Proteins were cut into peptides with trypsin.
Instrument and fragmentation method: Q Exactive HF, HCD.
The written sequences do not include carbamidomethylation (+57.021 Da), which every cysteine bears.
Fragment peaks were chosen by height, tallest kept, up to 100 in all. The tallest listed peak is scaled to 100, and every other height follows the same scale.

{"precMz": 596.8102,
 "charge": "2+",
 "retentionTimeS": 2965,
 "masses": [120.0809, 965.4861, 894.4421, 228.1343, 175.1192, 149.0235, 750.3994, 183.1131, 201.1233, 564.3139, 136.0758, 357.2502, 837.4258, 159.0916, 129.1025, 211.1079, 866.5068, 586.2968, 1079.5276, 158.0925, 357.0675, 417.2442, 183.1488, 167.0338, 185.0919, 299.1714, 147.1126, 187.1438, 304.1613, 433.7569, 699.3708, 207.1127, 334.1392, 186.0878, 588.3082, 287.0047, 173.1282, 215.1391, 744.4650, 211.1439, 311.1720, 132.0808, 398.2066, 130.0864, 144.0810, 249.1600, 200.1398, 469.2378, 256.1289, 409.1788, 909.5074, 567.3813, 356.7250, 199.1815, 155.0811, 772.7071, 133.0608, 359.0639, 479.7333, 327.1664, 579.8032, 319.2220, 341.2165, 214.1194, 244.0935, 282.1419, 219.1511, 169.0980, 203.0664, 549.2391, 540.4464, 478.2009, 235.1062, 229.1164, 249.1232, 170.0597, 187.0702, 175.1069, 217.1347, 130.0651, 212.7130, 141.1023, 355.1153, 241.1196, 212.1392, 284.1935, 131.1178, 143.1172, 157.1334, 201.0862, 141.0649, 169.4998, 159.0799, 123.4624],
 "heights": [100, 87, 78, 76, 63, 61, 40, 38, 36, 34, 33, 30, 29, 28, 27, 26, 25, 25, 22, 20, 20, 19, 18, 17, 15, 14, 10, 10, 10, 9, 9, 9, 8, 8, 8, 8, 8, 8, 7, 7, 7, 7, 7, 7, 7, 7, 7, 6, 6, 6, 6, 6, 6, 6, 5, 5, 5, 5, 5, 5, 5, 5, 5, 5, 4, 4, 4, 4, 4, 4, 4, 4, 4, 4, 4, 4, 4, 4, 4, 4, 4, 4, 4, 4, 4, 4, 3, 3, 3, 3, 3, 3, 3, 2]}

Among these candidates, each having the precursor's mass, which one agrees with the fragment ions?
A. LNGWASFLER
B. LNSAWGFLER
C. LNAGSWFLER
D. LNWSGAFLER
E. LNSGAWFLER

C. The counts of b and y ions that match are 7 for A, 8 for B, 11 for C, 7 for D and 8 for E.

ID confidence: confident
Interpreted peaks: 120.0809 -> immonium F, 158.0925 -> y1-NH3, 159.0916 -> immonium W, 175.1192 -> y1, 186.0878 -> int(NA), 200.1398 -> a2, 211.1079 -> b2-NH3, 228.1343 -> b2, 282.1419 -> b3-NH3, 299.1714 -> b3, 304.1613 -> y2, 417.2442 -> y3, 564.3139 -> y4, 750.3994 -> y5, 837.4258 -> y6, 894.4421 -> y7, 965.4861 -> y8, 1079.5276 -> y9